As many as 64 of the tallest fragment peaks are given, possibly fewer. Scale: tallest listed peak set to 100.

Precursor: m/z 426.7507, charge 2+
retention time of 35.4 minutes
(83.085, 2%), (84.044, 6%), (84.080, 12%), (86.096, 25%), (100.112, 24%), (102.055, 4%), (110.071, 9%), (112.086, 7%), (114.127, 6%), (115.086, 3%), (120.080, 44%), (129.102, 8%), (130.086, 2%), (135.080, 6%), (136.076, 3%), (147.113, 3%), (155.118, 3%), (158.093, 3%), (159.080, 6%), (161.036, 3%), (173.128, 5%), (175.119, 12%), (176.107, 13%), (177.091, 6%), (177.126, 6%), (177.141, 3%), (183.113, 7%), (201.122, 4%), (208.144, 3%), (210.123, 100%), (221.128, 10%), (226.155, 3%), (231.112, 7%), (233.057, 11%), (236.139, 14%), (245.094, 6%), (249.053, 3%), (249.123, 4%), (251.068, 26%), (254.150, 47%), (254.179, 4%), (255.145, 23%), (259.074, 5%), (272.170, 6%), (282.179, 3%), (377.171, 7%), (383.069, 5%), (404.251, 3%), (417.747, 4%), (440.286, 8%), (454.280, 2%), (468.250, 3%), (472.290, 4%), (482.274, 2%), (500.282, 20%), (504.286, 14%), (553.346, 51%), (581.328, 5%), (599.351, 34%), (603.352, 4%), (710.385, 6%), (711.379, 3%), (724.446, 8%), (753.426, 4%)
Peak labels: [(175.119, "y1"), (272.170, "y2"), (553.346, "y5"), (581.328, "b6"), (158.093, "y1-NH3"), (255.145, "y2-NH3"), (417.747, "precursor-H2O(2+)"), (86.096, "immonium L/I"), (112.086, "immonium R-NH3")]
Interpretation: TPTLAPPR (tentative)
Precursor neutral mass: 851.487 Da

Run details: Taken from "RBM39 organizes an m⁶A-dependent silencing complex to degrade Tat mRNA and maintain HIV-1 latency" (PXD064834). The analysed material came from Homo sapiens. RNA pull-down with biotinylated probes on streptavidin agarose from J-Lat 10.6 lysates; SDS-PAGE with silver staining; gel bands excised and digested in-gel; LC-MS/MS on an Orbitrap Fusion Lumos. The digest was prepared with trypsin. For these measurements the instrument was Orbitrap Fusion Lumos and fragmentation was done by HCD.